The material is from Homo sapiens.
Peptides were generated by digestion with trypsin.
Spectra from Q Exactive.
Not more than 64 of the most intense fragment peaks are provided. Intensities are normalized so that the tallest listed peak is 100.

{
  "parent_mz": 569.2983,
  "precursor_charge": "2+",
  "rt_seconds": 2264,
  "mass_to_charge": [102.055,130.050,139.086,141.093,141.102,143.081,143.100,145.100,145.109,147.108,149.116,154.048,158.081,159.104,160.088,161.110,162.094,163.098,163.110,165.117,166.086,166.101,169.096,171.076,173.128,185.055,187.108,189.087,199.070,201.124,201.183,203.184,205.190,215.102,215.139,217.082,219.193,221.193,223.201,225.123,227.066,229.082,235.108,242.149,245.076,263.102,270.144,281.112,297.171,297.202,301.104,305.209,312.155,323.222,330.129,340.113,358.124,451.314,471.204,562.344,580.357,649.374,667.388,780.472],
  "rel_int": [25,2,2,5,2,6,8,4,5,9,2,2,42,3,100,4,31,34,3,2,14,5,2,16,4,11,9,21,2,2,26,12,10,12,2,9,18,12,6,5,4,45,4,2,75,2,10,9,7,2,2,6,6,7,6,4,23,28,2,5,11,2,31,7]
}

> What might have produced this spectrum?
(ac)-ADELSEK(itraq8) [99%]

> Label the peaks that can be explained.
451.314 → y1
580.357 → y2
667.388 → y3
780.472 → y4
229.082 → b2
358.124 → b3
471.204 → b4
562.344 → y2-H2O
649.374 → y3-H2O
340.113 → b3-H2O
330.129 → a3
102.055 → Imm-E
305.209 → cleaved tag